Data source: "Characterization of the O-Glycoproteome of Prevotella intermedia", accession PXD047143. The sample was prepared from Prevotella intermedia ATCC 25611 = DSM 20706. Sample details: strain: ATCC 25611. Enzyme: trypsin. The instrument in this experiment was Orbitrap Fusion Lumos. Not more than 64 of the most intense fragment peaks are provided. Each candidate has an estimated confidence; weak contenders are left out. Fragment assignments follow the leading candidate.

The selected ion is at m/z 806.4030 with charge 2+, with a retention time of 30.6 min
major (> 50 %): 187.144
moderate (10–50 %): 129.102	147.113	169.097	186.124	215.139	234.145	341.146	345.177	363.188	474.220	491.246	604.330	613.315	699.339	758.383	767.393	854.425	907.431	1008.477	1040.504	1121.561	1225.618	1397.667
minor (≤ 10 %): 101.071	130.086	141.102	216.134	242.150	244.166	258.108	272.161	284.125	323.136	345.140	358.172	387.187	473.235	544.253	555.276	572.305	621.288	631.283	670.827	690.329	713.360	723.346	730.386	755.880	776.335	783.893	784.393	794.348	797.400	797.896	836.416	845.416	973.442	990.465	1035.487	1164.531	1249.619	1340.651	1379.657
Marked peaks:
147.113: y1
234.145: y2
363.188: y3
491.246: y4
604.330: y5
767.393: y6
854.425: y7
1040.504: y8
1225.618: y9
613.315: y9^2
1340.651: y10
670.827: y10^2
1397.667: y11
699.339: y11^2
755.880: y12^2
215.139: b2
272.161: b3
387.187: b4
572.305: b5
758.383: b6
845.416: b7
1008.477: b8
1121.561: b9
1249.619: b10
129.102: y1-H2O
130.086: y1-NH3
216.134: y2-H2O
345.177: y3-H2O
473.235: y4-H2O
474.220: y4-NH3
836.416: y7-H2O
1379.657: y11-H2O
690.329: y11-H2O^2
555.276: b5-NH3
990.465: b8-H2O
187.144: a2
244.166: a3
730.386: a6
797.400: precursor-H2O^2
797.896: precursor-NH3^2
242.150: int. LQ
258.108: int. QE
345.140: int. QES
358.172: int. GDK(cam)
544.253: int. GDK(cam)W
101.071: Q immonium
Peptide: TIGDK(cam)WSYLQESK
Confidence: 90%
Modifications: carbamidomethylation on K5; Monoisotopic mass: 1610.7940 Da; Precursor mass error: -1.6 ppm; Explained intensity: 83%; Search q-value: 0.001; Measured neutral mass: 1610.791 Da